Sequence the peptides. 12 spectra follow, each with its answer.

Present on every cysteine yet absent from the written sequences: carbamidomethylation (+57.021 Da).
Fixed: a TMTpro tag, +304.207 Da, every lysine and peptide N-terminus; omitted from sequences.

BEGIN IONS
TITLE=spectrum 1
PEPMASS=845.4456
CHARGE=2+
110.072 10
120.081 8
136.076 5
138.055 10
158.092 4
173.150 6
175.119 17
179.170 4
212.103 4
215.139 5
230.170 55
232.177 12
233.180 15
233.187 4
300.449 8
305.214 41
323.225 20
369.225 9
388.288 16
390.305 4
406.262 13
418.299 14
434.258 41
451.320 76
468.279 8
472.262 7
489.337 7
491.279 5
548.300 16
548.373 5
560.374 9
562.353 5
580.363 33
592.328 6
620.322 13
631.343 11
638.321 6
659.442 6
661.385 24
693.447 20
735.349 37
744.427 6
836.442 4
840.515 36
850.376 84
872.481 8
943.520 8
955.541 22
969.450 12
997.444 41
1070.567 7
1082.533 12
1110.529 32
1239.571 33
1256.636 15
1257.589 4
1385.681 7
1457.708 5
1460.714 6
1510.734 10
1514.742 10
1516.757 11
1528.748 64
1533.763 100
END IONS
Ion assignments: y1+ +K = 451.32, y2+ +E = 580.36, y3+ +L = 693.45, y4+ +F = 840.52, y5+ +D = 955.54, y6+ +D = 1070.57, y8+ +GE = 1256.64, b1+ +E = 434.26, b2+ +G = 491.28, b3+ +E = 620.32, b4+ +D = 735.35, b5+ +D = 850.38, b6+ +F = 997.44, b7+ +L = 1110.53, b8+ +E = 1239.57, y2-H2O+ = 562.35, a1+ = 406.26, a3+ = 592.33, a6+ = 969.45, a7+ = 1082.53, precursor-H2O++ = 836.44, F immonium = 120.08, tag ion = 305.21
Rank 1: EGEDDFLEK, very high, 99%
Precursor mass error: +0.7 ppm
Intensity explained: 52%
Backbone bonds with an ion: 8 of 8
Protein's organism: Homo sapiens

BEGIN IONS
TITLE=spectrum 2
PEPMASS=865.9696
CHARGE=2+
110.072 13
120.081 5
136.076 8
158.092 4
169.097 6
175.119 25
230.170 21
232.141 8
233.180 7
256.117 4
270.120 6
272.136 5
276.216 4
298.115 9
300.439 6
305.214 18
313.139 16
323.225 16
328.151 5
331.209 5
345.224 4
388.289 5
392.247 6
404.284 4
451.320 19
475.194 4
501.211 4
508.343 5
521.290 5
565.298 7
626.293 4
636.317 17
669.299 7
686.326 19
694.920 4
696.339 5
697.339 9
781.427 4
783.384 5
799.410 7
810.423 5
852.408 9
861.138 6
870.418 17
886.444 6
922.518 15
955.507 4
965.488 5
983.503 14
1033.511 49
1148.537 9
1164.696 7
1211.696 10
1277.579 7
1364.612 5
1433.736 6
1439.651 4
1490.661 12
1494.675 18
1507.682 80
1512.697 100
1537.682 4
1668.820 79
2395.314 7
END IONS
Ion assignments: y1+ +K = 451.32, y2+ +G = 508.34, y6+ = 922.52, b2+ +ME = 565.30, b3+ +M = 696.34, tag ion = 305.21
Rank 1: MEMLPDTTGK, high, 90%
Precursor mass error: +0.4 ppm
Intensity explained: 8%
Backbone bonds with an ion: 5 of 9
Protein's organism: Homo sapiens

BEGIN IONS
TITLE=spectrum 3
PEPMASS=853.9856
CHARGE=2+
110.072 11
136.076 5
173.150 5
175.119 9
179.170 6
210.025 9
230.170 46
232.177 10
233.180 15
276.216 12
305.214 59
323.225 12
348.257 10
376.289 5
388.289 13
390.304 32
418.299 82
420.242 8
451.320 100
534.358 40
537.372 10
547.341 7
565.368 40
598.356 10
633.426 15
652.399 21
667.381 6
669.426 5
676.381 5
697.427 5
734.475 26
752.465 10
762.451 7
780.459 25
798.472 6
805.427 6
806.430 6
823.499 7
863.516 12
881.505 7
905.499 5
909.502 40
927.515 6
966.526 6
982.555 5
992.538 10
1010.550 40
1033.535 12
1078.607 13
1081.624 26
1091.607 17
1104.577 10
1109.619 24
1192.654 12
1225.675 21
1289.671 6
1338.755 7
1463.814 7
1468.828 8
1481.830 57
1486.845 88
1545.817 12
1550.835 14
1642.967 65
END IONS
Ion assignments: y1+ +K = 451.32, y2+ +M[Oxidation] = 598.36, y3+ +V = 697.43, y4+ +T = 798.47, y5+ +E = 927.52, y8+ +FSQ = 1289.67, b1+ +L = 418.30, b2+ +F = 565.37, b3+ +S = 652.40, b4+ +Q = 780.46, b5+ +E = 909.50, b6+ +T = 1010.55, b7+ +V = 1109.62, y2-CH4SO+ = 534.36, y3-CH4SO+ = 633.43, y4-CH4SO+ = 734.48, y5-CH4SO+ = 863.52, y7-CH4SO+ = 1078.61, y8-CH4SO+ = 1225.68, b4-H2O+ = 762.45, b6-H2O+ = 992.54, b7-H2O+ = 1091.61, b8-CH4SO+ = 1192.65, a1+ = 390.30, a2+ = 537.37, a4+ = 752.47, a5+ = 881.51, a6+ = 982.56, a7+ = 1081.62, tag ion = 305.21
Rank 1: LFSQETVM[Oxidation]K, very high, 99%
Precursor mass error: -0.2 ppm
Intensity explained: 59%
Backbone bonds with an ion: 8 of 8
Protein's organism: Homo sapiens

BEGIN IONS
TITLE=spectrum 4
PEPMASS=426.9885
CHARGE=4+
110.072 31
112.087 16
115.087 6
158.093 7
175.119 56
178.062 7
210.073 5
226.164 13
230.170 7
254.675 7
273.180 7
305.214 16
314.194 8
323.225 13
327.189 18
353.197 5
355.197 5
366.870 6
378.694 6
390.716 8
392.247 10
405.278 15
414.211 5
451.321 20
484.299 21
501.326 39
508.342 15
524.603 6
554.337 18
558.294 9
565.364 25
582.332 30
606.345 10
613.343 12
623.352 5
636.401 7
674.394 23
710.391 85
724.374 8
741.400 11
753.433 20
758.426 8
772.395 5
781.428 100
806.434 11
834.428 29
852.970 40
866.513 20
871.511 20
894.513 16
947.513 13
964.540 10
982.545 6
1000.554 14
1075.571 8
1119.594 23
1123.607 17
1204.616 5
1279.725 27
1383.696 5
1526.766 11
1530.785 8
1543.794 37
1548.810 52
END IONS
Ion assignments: y1+ +R = 175.12, y4+ +GLR = 501.33, y6+ +QE = 758.43, y7+ +L = 871.51, y8+ +E = 1000.55, y9++ +D = 558.29, b3++ +ERD = 353.20, b4+ +E = 834.43, b5+ +L = 947.51, b6+ +Q = 1075.57, b7+ +E = 1204.62, y1-NH3+ = 158.09, y2-NH3+ = 314.19, y4-NH3+ = 484.30, y5-NH3+ = 613.34, y6-NH3+ = 741.40, y8-H2O+ = 982.55, a4+ = 806.43, precursor++ = 852.97, R-NH3 immonium = 112.09, tag ion = 305.21
Rank 1: ERDELQEGLRR, very high, 99%
Precursor mass error: +0.6 ppm
Intensity explained: 32%
Backbone bonds with an ion: 7 of 10
Protein's organism: Homo sapiens

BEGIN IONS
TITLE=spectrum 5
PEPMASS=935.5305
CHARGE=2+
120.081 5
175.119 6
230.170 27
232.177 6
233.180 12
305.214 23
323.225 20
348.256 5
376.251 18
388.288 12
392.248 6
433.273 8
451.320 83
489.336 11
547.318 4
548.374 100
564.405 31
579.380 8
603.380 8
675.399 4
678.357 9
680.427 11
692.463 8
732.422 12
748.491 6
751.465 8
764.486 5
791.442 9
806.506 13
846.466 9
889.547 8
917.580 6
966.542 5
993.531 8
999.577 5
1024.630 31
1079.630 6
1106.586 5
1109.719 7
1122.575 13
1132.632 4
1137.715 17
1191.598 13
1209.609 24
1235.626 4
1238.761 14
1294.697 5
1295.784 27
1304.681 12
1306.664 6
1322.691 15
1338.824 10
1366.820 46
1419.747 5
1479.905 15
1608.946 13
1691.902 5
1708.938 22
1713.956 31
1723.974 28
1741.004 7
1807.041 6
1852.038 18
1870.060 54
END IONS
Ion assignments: y1+ +K = 451.32, y2+ +I = 564.41, y4+ +EA = 764.49, y6+ +SD = 966.54, y7+ +L = 1079.63, b1+ +Q = 433.27, b2+ +N = 547.32, b3+ +M = 678.36, b4+ +I = 791.44, b7+ +LSD = 1106.59, b8+ +E = 1235.63, b9+ +A = 1306.66, b10+ +I = 1419.75, precursor+ = 1870.06, tag ion = 305.21
Rank 1: QNMILSDEAIK, very high, 99%
Precursor mass error: -3.3 ppm
Intensity explained: 26%
Backbone bonds with an ion: 9 of 10
Protein's organism: Homo sapiens

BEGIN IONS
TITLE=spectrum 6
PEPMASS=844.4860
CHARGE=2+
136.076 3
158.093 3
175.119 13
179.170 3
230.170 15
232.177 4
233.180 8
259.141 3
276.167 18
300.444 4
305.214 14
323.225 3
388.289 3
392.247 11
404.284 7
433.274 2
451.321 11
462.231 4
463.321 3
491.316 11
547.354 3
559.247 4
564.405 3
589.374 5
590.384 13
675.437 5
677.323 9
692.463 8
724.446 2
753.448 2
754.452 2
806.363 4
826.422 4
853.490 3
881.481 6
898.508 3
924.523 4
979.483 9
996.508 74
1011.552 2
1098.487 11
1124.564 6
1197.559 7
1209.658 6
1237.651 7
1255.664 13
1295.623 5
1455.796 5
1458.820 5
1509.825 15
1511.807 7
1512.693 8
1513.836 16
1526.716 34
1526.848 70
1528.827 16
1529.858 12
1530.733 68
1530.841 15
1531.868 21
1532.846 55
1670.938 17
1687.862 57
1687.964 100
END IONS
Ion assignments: y1+ +K = 451.32, y2+ +L = 564.41, y3+ +Q = 692.46, b1+ +Q = 433.27, b2+ +R = 589.37, b4+ +YE = 881.48, b5+ +D = 996.51, b6+ +Q = 1124.56, b7+ +L = 1237.65, y3-NH3+ = 675.44, b5-NH3+ = 979.48, a3+ = 724.45, a4+ = 853.49, a7+ = 1209.66, precursor+ = 1687.96, Y immonium = 136.08, tag ion = 305.21
Rank 1: QRYEDQLK, very high, 99%
Precursor mass error: +1.4 ppm
Intensity explained: 30%
Backbone bonds with an ion: 6 of 7

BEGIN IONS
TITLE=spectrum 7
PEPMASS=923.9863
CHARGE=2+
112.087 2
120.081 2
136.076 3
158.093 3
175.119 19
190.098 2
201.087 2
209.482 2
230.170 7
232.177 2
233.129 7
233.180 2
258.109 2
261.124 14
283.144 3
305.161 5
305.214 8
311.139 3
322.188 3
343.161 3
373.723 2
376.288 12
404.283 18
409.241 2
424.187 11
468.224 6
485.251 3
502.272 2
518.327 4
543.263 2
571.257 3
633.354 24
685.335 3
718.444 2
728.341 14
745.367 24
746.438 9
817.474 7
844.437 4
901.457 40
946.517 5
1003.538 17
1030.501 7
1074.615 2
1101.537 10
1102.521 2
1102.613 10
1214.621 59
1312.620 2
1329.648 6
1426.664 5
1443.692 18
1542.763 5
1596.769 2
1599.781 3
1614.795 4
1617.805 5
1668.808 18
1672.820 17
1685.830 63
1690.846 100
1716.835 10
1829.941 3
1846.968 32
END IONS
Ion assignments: y1+ +R = 175.12, y2+ +F = 322.19, y3+ +Y = 485.25, y5+ +PY = 745.37, y6+ +V = 844.44, y7+ +G = 901.46, y8+ +E = 1030.50, y9+ +A = 1101.54, y10+ +L = 1214.62, y11+ +D = 1329.65, y12+ +N = 1443.69, b1+ +V = 404.28, b2+ +N = 518.33, b3+ +D = 633.35, b4+ +L = 746.44, b5+ +A = 817.47, b6+ +E = 946.52, b7+ +G = 1003.54, b8+ +V = 1102.61, y1-NH3+ = 158.09, y2-NH3+ = 305.16, y3-NH3+ = 468.22, y5-NH3+ = 728.34, y11-NH3+ = 1312.62, y12-NH3+ = 1426.66, a1+ = 376.29, a4+ = 718.44, a8+ = 1074.62, precursor+ = 1846.97, int. AE = 201.09, int. PY-CO = 233.13, int. AEG = 258.11, int. PY = 261.12, int. YF-CO = 283.14, int. YF = 311.14, int. NDL = 343.16, int. PYY = 424.19, int. PYYF = 571.26, R-NH3 immonium = 112.09, F immonium = 120.08, Y immonium = 136.08, tag ion = 305.21
Rank 1: VNDLAEGVPYYFR, very high, 99%
Precursor mass error: -0.3 ppm
Intensity explained: 63%
Backbone bonds with an ion: 11 of 12
Protein's organism: Homo sapiens

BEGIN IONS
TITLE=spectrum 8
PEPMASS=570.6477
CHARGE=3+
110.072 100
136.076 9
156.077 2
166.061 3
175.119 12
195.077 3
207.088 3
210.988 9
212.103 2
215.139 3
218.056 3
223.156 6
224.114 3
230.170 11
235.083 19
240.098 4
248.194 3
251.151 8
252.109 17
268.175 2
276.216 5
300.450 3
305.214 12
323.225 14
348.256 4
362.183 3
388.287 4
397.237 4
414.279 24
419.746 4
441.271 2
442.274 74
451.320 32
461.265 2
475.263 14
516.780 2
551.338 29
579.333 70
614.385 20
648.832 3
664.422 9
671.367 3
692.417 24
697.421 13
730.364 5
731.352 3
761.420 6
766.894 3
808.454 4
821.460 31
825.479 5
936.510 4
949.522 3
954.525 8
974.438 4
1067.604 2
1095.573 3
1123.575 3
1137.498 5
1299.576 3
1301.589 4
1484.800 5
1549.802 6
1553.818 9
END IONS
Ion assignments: y1+ +K = 451.32, y2+ +Y = 614.39, y3+ +M[Oxidation] = 761.42, b1+ +H = 442.27, b2+ +H = 579.33, b3+ +L = 692.42, b4+ +E = 821.46, b5+ +Q = 949.52, b5++ = 475.26, y3-CH4SO+ = 697.42, y4-CH4SO+ = 825.48, y5-CH4SO+ = 954.53, y6-CH4SO+ = 1067.60, a1+ = 414.28, a2+ = 551.34, a3+ = 664.42, int. HL-CO = 223.16, int. HL = 251.15, H immonium = 110.07, Y immonium = 136.08, tag ion = 305.21
Rank 1: HHLEQM[Oxidation]YK, very high, 99%
Precursor mass error: -0.2 ppm
Intensity explained: 70%
Backbone bonds with an ion: 7 of 7
Protein's organism: Homo sapiens

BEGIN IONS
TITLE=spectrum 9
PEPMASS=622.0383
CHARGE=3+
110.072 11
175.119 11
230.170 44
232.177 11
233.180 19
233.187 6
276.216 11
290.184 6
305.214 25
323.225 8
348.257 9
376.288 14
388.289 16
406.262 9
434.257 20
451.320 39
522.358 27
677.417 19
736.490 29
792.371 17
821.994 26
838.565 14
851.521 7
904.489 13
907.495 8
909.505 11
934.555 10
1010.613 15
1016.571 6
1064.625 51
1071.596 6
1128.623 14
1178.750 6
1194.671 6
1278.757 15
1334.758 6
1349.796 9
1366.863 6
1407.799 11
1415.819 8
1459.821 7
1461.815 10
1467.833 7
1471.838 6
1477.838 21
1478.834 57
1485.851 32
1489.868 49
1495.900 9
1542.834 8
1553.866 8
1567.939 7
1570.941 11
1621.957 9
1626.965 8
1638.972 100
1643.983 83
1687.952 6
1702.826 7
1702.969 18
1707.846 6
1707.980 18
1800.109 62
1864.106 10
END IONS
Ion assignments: y1+ +K = 451.32, y2+ +A = 522.36, y4+ +LT = 736.49, y5+ +D = 851.52, b1+ +E = 434.26, b4+ +KM[Oxidation]D = 1128.62, y6-CH4SO+ = 934.56, y7-CH4SO+ = 1366.86, b4-CH4SO+ = 1064.63, b6-CH4SO+ = 1278.76, b7-CH4SO+ = 1349.80, a1+ = 406.26, a2+ = 838.57, precursor+ = 1864.11, tag ion = 305.21
Rank 1: EKM[Oxidation]DLTAK, high, 90%
Precursor mass error: -1.4 ppm
Intensity explained: 24%
Backbone bonds with an ion: 5 of 7
Protein's organism: Homo sapiens

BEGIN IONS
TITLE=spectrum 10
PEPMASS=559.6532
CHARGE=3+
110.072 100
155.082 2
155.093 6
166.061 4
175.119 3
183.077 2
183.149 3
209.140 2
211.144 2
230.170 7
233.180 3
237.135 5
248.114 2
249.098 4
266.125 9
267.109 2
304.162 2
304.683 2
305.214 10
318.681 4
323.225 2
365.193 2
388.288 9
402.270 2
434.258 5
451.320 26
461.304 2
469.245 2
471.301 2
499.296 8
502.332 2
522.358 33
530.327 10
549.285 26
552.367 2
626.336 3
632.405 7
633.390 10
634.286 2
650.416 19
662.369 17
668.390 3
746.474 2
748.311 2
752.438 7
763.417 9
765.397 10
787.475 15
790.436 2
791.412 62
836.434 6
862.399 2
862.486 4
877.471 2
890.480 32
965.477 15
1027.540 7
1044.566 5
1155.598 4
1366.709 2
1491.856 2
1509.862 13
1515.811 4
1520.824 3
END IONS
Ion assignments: y1+ +K = 451.32, y2+ +A = 522.36, y3+ +Q = 650.42, y4+ +H = 787.48, b1+ +E = 434.26, b2+ +D = 549.29, b3+ +L = 662.37, b4+ +E = 791.41, b5+ +V = 890.48, b6+ +H = 1027.54, b7+ +Q = 1155.60, y3-H2O+ = 632.41, y3-NH3+ = 633.39, y6-H2O++ = 499.30, a4+ = 763.42, a5+ = 862.49, int. VH-CO = 209.14, int. VH = 237.14, int. HQ = 266.13, int. VHQ = 365.19, H immonium = 110.07, tag ion = 305.21
Rank 1: EDLEVHQAK, very high, 99%
Precursor mass error: -0.8 ppm
Intensity explained: 72%
Backbone bonds with an ion: 8 of 8
Protein's organism: Homo sapiens

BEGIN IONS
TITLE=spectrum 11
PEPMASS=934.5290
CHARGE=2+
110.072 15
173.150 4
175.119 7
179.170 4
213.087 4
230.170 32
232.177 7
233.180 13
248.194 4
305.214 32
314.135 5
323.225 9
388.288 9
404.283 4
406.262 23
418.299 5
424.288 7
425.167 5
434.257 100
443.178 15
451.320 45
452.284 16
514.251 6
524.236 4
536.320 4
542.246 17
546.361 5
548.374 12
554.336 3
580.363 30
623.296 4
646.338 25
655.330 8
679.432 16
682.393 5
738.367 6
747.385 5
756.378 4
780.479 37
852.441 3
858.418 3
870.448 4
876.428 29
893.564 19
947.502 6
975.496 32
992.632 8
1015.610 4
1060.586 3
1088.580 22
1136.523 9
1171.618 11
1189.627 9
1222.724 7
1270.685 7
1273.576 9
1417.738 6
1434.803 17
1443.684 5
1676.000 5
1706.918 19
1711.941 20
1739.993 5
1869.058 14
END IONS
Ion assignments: y1+ +K = 451.32, y2+ +E = 580.36, y3+ +V = 679.43, y4+ +T = 780.48, y5+ +I = 893.56, y6+ +V = 992.63, y8+ +TE = 1222.72, y10+ +PD = 1434.80, b1+ +E = 434.26, b3+ +PD = 646.34, b4+ +T = 747.39, b5+ +E = 876.43, b6+ +V = 975.50, b7+ +I = 1088.58, b8+ +T = 1189.63, b10+ +VE = 1417.74, b5-H2O+ = 858.42, b8-H2O+ = 1171.62, b9-H2O+ = 1270.69, a1+ = 406.26, a6+ = 947.50, a7+ = 1060.59, int. PD = 213.09, int. PDT = 314.14, int. PDTE = 443.18, int. PDTEV = 542.25, int. PDTEVI = 655.33, tag ion = 305.21
Rank 1: EPDTEVITVEK, very high, 99%
Precursor mass error: -0.1 ppm
Intensity explained: 65%
Backbone bonds with an ion: 9 of 10
Protein's organism: Homo sapiens

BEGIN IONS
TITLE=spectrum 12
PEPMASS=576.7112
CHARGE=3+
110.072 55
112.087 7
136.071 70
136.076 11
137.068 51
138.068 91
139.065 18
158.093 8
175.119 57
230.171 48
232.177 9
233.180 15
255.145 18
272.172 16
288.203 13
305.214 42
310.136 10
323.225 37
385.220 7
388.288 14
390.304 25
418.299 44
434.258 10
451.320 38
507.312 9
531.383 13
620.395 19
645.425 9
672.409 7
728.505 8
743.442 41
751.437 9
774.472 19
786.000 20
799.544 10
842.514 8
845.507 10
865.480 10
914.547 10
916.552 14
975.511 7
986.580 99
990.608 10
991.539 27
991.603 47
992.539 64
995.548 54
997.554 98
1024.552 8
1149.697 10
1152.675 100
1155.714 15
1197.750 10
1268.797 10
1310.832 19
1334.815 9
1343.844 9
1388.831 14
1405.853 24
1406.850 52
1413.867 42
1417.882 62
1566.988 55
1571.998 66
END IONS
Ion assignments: y1+ +K = 451.32, y5+ = 1197.75, y6+ +L = 1310.83, b1+ +I = 418.30, b2+ +L = 531.38, b3+ +N = 645.43, b4+ +E = 774.47, b5+ +A = 845.51, a1+ = 390.30, tag ion = 305.21
Rank 1: ILNEAKK, high, 90%
Precursor mass error: -0.5 ppm
Intensity explained: 12%
Backbone bonds with an ion: 6 of 6
Protein's organism: Homo sapiens

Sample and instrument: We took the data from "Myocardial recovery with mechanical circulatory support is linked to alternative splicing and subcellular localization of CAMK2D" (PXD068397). The sample analysed here came from Homo sapiens. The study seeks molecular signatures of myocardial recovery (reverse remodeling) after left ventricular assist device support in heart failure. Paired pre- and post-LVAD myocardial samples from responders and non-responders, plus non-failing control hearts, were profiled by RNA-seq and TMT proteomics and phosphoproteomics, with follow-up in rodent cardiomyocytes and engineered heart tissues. Enzyme used for proteolysis: trypsin. The instrument in this experiment was Q Exactive HF-X. These are deconvoluted peaks, so an ion of higher charge, the precursor included, can appear at its 1+ m/z.